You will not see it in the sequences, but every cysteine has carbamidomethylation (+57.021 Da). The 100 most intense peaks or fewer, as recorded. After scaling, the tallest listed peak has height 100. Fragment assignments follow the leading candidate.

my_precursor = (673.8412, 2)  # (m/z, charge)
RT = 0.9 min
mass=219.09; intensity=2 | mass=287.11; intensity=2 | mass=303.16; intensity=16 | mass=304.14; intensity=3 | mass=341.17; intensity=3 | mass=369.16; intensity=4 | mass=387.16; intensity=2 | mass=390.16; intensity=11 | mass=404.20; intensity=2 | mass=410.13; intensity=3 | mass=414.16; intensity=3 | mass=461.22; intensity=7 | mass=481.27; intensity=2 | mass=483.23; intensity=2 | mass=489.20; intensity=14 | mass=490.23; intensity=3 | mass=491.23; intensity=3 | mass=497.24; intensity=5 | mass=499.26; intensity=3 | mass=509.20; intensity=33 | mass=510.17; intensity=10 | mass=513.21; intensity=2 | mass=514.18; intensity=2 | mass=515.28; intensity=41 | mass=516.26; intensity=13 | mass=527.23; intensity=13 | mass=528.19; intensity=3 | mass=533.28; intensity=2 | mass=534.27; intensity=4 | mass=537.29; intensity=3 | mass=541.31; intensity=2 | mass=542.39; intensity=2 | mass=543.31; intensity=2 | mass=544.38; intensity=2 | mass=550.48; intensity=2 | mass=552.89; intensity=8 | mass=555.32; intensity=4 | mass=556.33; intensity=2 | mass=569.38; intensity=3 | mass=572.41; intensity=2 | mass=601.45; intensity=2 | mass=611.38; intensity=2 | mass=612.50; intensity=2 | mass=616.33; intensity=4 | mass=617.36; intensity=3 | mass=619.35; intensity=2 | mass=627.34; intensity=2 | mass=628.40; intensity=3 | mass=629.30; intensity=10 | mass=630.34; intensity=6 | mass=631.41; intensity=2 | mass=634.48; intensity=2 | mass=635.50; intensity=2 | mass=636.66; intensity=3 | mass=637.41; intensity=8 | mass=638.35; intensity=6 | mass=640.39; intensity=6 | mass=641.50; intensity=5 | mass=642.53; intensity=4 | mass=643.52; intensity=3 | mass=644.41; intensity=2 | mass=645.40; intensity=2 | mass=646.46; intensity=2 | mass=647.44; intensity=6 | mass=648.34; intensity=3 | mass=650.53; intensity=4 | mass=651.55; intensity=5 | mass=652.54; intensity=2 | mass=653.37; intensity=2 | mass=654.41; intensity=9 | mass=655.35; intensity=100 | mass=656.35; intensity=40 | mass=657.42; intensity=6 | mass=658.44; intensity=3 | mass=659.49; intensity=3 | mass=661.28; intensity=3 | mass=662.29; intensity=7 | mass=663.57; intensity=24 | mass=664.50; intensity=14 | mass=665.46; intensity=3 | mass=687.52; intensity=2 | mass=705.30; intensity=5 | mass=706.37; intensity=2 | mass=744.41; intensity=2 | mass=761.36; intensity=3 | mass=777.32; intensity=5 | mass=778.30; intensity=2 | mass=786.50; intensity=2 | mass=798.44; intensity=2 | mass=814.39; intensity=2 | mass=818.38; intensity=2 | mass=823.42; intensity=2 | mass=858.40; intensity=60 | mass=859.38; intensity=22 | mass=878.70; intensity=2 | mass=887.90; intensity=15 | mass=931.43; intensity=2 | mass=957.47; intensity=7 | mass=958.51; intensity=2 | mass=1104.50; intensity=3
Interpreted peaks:
390.16,b3
461.22,a4
489.20,b4
490.23,b4 isotope
515.28,y4-H2O
533.28,y4
552.89,y9²⁺
662.29,y5
761.36,y6
814.39,b7
858.40,y7
859.38,y7 isotope
957.47,y8
958.51,y8 isotope
1104.50,y9
Match: LEM[Oxidation]VPVECVVR, probability 99%
Chemical formula: C57H99N15O18S2 | Calculated monoisotopic mass: 1345.6734 Da | Precursor error: -4.1 ppm | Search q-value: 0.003 | Order not fixed by the main ion series: L1-E2, C8-R11

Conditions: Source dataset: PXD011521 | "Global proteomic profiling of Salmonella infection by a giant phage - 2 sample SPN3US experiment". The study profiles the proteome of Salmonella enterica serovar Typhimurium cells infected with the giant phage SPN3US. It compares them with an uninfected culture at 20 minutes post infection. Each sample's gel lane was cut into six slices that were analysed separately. The proteins had been digested by trypsin. The spectra were recorded on LTQ Orbitrap Velos. Fragment tolerance: 0.5 m/z.